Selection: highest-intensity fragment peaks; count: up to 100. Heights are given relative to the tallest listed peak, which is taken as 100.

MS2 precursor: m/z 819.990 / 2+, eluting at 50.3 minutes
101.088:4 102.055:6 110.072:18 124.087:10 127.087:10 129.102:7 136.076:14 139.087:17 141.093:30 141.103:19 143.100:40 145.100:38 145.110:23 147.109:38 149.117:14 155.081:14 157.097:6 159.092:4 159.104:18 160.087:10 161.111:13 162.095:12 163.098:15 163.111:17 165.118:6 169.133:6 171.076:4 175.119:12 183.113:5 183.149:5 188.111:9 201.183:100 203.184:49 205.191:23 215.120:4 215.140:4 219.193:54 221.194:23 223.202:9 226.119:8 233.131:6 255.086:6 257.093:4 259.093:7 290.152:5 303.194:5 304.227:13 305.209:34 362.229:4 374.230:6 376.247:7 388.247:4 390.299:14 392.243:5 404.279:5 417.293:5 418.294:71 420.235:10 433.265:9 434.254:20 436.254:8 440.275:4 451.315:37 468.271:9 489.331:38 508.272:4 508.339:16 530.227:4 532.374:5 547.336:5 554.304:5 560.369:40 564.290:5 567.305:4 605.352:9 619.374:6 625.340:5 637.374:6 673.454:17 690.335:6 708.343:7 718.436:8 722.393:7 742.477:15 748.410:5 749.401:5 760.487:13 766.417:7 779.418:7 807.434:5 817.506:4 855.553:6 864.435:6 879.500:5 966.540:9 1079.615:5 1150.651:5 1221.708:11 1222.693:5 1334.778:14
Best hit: [+304.2054]-LAALSIEEGK[+304.2054] - very strong, 99%
PTMs: an iTRAQ 8-plex tag on the N-terminus and an iTRAQ 8-plex tag on K10; Formula: C59[13C]14H127N17[15N]2O22; Calculated mass: 1637.9813 Da; Share of listed intensity explained: 28%; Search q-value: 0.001; Organism: Homo sapiens; Precursor neutral mass: 1637.965 Da; Stretches of unproven order: none
Assigned peaks:
418.294 b_1+
560.369 b_3+
489.331 b_2+
451.315 y_1+
305.209 whole tag
673.454 b_4+
508.339 y_2+
742.477 b_5-H2O+
390.299 a_1+
760.487 b_5+
1221.708 y_9+
966.540 y_6+
766.417 y_4+
855.553 b_6-H2O+
619.374 y_3-H2O+
637.374 y_3+
102.055 Imm-E
1079.615 y_7+
749.401 y_4-NH3+
1150.651 y_8+
748.410 y_4-H2O+
532.374 a_3+
879.500 y_5+

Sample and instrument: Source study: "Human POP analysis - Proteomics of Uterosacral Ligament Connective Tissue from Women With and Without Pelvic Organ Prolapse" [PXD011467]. Organism: Homo sapiens. Conditions of this sample: material: uterosacral ligament connective tissue. Proteins were cut into peptides with trypsin. Data were collected on Q Exactive.